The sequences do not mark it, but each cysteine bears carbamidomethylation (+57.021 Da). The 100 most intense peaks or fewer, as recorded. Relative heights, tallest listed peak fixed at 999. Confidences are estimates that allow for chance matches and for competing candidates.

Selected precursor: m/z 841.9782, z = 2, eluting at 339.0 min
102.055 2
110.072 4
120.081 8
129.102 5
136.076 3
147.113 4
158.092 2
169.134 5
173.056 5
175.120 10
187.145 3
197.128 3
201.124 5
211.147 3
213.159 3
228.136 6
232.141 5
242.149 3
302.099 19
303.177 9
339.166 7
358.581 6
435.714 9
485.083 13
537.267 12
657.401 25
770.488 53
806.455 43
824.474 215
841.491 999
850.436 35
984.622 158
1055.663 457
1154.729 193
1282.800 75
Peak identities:
175.120 y1
232.141 y2
303.177 y3
657.401 y6
770.488 y7
984.622 y9
1055.663 y10
1154.729 y11
173.056 b2
302.099 b3
158.092 y1-NH3
228.136 int VQ
242.149 int LQ
102.055 E immonium
Proposed peptide: GDEVQVATLLQLLAGR - secure
Mods: none
Calculated monoisotopic mass: 1681.9363 Da
Mass error: +3.3 ppm
Protein match: GPI-anchor transamidase, putative (BN1205_056145, V4Z8A7)
Location: 184-199
Taxon: Toxoplasma gondii
Measured neutral mass: 1681.942 Da
Stretches of unproven order: G1-D2, V4-Q5, T8-L9, Q11-L13

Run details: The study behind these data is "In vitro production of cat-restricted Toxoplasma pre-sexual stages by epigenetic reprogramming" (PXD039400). The study's record names Homo sapiens and Toxoplasma gondii RH. Recorded for this sample: strain: RH AP2XII-1 mAID / AP2XI-2 mAID; material: infected human foreskin fibroblast cells; genotype: AP2XII-1 and AP2XI-2 conditional double knockdown (auxin-inducible degron); treatment: indole-3-acetic acid (AP2 depletion); time: 48 h; medium: DMEM with 10% fetal bovine serum. Proteolytic enzyme: trypsin. Mass spectrometer: Q Exactive HF.